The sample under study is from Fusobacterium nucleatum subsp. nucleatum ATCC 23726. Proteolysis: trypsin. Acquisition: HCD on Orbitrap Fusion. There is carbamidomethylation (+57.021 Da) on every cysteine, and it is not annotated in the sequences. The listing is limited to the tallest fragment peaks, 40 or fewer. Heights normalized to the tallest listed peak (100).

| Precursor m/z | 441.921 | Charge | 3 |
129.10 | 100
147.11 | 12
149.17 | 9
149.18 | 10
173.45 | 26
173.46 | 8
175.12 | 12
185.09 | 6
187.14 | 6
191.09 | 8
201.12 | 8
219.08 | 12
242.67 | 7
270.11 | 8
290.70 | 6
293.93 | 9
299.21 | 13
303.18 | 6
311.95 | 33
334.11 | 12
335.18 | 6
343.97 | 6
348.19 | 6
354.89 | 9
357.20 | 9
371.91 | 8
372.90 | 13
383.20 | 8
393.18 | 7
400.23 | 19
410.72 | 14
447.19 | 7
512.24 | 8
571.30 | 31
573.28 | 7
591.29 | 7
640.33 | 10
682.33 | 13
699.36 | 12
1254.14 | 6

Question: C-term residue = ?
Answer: R, arginine.

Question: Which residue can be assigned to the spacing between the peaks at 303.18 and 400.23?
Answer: Gap: 97.05 | Match: proline (P) | Residue mass: 97.05

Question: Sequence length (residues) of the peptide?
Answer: Length: 12 residues.

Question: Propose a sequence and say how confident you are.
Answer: KKSPALQGNPQR (high)

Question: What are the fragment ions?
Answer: 175.12 [y1]; 303.18 [y2]; 400.23 [y3]; 571.30 [y5]; 699.36 [y6]; 129.10 [b2++]; 383.20 [y3-NH3]; 682.33 [y6-NH3]

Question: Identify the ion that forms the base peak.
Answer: That's b2++ at m/z 129.10, in other words the first 2 residues (KK), charge 2+.